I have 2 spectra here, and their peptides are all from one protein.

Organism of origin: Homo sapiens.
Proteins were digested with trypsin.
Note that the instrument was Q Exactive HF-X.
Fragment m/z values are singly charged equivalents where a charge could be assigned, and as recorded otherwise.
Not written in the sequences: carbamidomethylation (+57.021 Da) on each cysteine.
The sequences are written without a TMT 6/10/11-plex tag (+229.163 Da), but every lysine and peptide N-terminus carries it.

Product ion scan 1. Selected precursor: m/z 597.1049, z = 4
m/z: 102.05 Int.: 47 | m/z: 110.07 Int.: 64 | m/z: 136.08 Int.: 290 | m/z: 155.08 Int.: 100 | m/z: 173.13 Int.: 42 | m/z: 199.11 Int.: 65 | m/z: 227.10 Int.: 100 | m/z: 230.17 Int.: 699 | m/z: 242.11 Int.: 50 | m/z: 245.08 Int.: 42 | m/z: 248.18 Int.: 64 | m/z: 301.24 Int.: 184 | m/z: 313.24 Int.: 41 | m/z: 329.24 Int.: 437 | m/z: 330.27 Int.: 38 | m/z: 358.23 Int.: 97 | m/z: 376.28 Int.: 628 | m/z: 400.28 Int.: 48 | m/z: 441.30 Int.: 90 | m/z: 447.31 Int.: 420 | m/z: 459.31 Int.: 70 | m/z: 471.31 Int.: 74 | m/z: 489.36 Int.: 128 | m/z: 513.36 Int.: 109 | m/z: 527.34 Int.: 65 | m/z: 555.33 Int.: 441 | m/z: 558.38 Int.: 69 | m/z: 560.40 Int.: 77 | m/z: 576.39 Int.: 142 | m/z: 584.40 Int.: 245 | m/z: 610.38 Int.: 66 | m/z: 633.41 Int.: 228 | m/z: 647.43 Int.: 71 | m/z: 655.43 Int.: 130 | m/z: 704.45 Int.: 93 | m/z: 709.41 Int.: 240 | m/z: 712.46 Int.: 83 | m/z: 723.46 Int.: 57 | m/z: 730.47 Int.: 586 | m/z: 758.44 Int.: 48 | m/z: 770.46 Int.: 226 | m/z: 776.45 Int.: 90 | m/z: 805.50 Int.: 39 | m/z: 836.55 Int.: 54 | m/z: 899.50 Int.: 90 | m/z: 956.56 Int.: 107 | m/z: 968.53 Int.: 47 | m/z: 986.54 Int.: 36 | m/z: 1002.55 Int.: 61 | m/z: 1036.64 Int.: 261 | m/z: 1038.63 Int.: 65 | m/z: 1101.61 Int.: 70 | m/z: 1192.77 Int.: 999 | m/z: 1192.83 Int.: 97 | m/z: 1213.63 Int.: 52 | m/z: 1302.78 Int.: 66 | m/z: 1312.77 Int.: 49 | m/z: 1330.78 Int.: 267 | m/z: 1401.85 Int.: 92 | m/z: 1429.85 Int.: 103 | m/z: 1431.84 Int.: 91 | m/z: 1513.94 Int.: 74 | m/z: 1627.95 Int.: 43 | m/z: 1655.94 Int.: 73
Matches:
1. VPEPGYTKVPEPGSIK	very strong, 99%
Labelled peaks: 102.05 -> imm. E; 136.08 -> imm. Y; 155.08 -> internal-PG; 199.11 -> internal-PE-CO; 227.10 -> internal-PE; 230.17 -> tag ion; 242.11 -> internal-PGS; 301.24 -> a1; 329.24 -> b1; 376.28 -> y1; 441.30 -> internal-TK-H2O; 459.31 -> internal-TK; 489.36 -> y2; 527.34 -> a3; 555.33 -> b3; 558.38 -> y3-H2O; 576.39 -> y3; 633.41 -> y4; 655.43 -> internal-TKVP; 709.41 -> b5; 712.46 -> y5-H2O; 730.47 -> y5; 776.45 -> internal-PGYTK; 956.56 -> y7; 1302.78 -> a8; 1312.77 -> b8-H2O; 1330.78 -> b8; 1401.85 -> a9; 1429.85 -> b9; 1513.94 -> y10; 1627.95 -> a11; 1655.94 -> b11

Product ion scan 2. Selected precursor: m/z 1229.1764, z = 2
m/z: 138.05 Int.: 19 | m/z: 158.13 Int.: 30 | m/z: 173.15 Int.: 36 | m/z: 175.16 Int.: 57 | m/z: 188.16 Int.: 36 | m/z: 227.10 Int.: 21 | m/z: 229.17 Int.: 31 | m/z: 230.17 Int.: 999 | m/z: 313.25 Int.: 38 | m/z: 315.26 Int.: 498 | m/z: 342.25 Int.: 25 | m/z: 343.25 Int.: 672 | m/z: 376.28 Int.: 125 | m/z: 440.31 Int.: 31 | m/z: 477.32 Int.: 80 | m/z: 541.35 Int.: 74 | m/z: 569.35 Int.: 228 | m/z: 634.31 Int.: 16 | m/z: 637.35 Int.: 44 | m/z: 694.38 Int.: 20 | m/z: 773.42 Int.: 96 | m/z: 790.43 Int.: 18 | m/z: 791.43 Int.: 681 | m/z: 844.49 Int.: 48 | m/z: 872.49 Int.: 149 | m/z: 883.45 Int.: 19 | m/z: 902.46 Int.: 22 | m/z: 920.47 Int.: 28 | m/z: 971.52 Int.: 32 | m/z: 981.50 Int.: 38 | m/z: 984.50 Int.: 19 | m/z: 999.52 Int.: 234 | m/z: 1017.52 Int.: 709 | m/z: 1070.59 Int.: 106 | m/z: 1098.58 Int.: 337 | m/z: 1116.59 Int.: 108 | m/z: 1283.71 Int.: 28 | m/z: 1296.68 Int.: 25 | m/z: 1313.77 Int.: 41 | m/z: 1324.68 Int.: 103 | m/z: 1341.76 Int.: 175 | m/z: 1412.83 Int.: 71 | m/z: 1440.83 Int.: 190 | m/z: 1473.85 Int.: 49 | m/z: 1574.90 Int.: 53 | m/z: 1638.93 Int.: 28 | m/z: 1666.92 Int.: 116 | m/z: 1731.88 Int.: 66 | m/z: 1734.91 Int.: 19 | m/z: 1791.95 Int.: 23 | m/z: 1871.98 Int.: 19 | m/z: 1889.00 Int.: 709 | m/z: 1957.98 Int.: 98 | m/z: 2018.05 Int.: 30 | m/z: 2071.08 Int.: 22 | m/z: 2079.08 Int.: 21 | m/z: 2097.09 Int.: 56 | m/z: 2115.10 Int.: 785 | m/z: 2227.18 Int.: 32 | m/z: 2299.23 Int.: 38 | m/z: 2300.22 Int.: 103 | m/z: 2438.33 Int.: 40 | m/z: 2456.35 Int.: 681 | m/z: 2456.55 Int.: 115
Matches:
1. IPEPGCTKVPEPGCTK	very strong, 99%
Labelled peaks: 227.10 -> internal-PE; 230.17 -> tag ion; 315.26 -> a1; 343.25 -> b1; 376.28 -> y1; 440.31 -> b2; 477.32 -> y2; 541.35 -> a3; 569.35 -> b3; 637.35 -> y3; 694.38 -> y4; 773.42 -> y5-H2O; 791.43 -> y5; 872.49 -> internal-PGCTKV; 883.45 -> b6; 902.46 -> y6-H2O; 920.47 -> y6; 984.50 -> b7; 999.52 -> y7-H2O; 1017.52 -> y7; 1098.58 -> y8-H2O; 1116.59 -> y8; 1313.77 -> a8; 1341.76 -> b8; 1412.83 -> a9; 1440.83 -> b9; 1473.85 -> y9; 1574.90 -> y10; 1638.93 -> a11; 1666.92 -> b11; 1791.95 -> y12; 1871.98 -> y13-NH3; 1889.00 -> y13; 2018.05 -> y14; 2097.09 -> y15-H2O; 2115.10 -> y15

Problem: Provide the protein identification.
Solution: Small proline-rich protein 3 (SPRR3, Q9UBC9).

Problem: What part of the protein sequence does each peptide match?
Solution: IPEPGCTKVPEPGCTK (53-68), VPEPGYTKVPEPGSIK (101-116).

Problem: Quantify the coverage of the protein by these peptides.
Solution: 32 of 169 residues; coverage 19%.